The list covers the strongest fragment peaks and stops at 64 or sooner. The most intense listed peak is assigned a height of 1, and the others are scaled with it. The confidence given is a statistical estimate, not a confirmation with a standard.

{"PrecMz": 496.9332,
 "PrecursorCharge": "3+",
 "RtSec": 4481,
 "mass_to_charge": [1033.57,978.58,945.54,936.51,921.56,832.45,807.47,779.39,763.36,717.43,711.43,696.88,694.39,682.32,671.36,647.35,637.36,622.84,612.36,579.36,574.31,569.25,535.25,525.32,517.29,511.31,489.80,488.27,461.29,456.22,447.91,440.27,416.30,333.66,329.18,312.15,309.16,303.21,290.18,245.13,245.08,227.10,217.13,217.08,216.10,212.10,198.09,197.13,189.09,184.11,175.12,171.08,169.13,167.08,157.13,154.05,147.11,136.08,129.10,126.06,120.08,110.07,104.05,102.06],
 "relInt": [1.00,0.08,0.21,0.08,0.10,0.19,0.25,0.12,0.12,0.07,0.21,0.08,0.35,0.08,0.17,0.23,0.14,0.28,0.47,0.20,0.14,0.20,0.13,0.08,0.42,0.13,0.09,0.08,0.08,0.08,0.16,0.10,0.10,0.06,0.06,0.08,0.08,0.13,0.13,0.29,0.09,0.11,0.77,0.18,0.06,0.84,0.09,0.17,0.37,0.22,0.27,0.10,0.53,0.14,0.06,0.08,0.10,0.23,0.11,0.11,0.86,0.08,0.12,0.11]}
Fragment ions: 175.12 -> y1 +R; 303.21 -> y2 +K; 416.30 -> y3 +I; 579.36 -> y4 +Y; 290.18 -> y4(2+); 694.39 -> y5 +D; 807.47 -> y6 +I; 936.51 -> y7 +E; 1033.57 -> y8 +P; 517.29 -> y8(2+); 574.31 -> y9(2+) +N; 622.84 -> y10(2+) +P; 671.36 -> y11(2+) +P; 447.91 -> y11(3+); 245.13 -> b2 +FP; 456.22 -> b4 +PN; 682.32 -> b6 +PE; 217.13 -> a2; 184.11 -> int(PN-28); 212.10 -> int(PN); 227.10 -> int(PE); 309.16 -> int(PPN); 535.25 -> int(PPNPE); 102.06 -> imm E; 120.08 -> imm F; 136.08 -> imm Y
Suggested sequence: FPPNPEIDYIKR
Certainty: very high, 99%
Modified residues: none; Theoretical neutral mass: 1487.7773 Da; Error: +0.3 ppm; Precursor neutral mass: 1487.778 Da; Stretches of unproven order: none

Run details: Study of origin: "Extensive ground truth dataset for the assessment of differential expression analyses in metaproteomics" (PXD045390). Proteins were digested with trypsin. Spectra were acquired by HCD fragmentation; the instrument was Orbitrap Exploris 480.